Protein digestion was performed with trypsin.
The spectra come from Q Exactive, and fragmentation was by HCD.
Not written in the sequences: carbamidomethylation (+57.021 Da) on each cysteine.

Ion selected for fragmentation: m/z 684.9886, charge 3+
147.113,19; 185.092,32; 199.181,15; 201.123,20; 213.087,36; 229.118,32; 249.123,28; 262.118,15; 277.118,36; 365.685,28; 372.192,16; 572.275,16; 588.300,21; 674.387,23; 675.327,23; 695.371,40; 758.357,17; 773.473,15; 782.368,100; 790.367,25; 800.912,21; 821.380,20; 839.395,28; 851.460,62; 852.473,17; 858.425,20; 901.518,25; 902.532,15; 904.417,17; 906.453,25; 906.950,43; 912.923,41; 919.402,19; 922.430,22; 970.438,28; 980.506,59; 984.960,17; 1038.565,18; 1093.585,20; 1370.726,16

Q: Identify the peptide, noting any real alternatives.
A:
* LDFNPDRYLEDSPASGEK, very strong, 99%

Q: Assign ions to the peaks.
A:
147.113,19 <y1>; 185.092,32 <?>; 199.181,15 <?>; 201.123,20 <a2>; 213.087,36 <?>; 229.118,32 <b2>; 249.123,28 <?>; 262.118,15 <?>; 277.118,36 <?>; 365.685,28 <?>; 372.192,16 <?>; 572.275,16 <?>; 588.300,21 <y6>; 674.387,23 <?>; 675.327,23 <y7>; 695.371,40 <?>; 758.357,17 <?>; 773.473,15 <?>; 782.368,100 <y14^2>; 790.367,25 <y8>; 800.912,21 <?>; 821.380,20 <?>; 839.395,28 <y15^2>; 851.460,62 <?>; 852.473,17 <?>; 858.425,20 <?>; 901.518,25 <?>; 902.532,15 <?>; 904.417,17 <y16-17^2>; 906.453,25 <?>; 906.950,43 <?>; 912.923,41 <y16^2>; 919.402,19 <y9>; 922.430,22 <?>; 970.438,28 <y17^2>; 980.506,59 <?>; 984.960,17 <?>; 1038.565,18 <?>; 1093.585,20 <?>; 1370.726,16 <?>
Probably co-isolated: DPSEAHALTPDTEPSFHQVVETVAR (4+, m/z 684.09): 213.087 -> b2 | 674.387 -> y6 | 821.380 -> b8 | 922.430 -> b9 | 1038.565 -> y9